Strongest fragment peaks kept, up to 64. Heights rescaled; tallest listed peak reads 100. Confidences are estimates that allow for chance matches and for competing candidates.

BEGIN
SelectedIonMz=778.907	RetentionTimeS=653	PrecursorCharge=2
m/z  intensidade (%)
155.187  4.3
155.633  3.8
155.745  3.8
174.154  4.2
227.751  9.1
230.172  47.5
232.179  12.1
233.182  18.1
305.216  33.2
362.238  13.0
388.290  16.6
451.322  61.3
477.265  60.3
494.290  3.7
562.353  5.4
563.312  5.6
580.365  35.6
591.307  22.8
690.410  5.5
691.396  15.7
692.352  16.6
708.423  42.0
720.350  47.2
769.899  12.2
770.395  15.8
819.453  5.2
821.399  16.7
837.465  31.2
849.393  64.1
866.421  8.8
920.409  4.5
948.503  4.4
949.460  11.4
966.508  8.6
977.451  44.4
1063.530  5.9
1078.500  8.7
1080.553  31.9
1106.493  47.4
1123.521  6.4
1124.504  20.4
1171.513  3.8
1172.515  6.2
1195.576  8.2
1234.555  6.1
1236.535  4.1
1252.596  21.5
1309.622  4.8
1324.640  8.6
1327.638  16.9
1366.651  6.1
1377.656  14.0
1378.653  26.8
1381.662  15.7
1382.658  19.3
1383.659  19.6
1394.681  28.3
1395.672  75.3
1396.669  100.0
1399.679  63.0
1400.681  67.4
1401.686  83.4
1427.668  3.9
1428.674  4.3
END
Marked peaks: 451.32 is y1 +K[+304.2071], 580.37 is y2 +E, 708.42 is y3 +Q, 837.47 is y4 +E, 966.51 is y5 +E, 1080.55 is y6 +N, 1195.58 is y7 +D, 362.24 is b1 +[+304.2071]-G, 477.27 is b2 +D, 591.31 is b3 +N, 720.35 is b4 +E, 849.39 is b5 +E, 977.45 is b6 +Q, 1106.49 is b7 +E, 562.35 is y2-H2O, 690.41 is y3-H2O, 691.40 is y3-NH3, 819.45 is y4-H2O, 948.50 is y5-H2O, 1063.53 is y6-NH3, 563.31 is a3, 692.35 is a4, 821.40 is a5, 949.46 is a6, 1078.50 is a7, 769.90 is precursor-H2O 2+, 770.40 is precursor-NH3 2+, 305.22 is tag ion
Proposed sequence: [+304.2071]-GDNEEQEK[+304.2071]
Probability: 0.99
PTMs: a TMTpro tag on the N-terminus and a TMTpro tag on K8 | Molecular formula: C52[13C]14H107N13[15N]4O25 | Monoisotopic mass: 1555.7975 Da | Backbone bonds with an ion: 7 of 7 | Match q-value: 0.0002 | Protein match: Nuclear cap-binding protein subunit 2 (NCBP2, P52298)

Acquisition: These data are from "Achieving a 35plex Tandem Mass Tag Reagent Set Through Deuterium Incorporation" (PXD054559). The material is from Homo sapiens. Recorded for this sample: material: cells. Digestion protease: trypsin. Precursor fragmentation: HCD.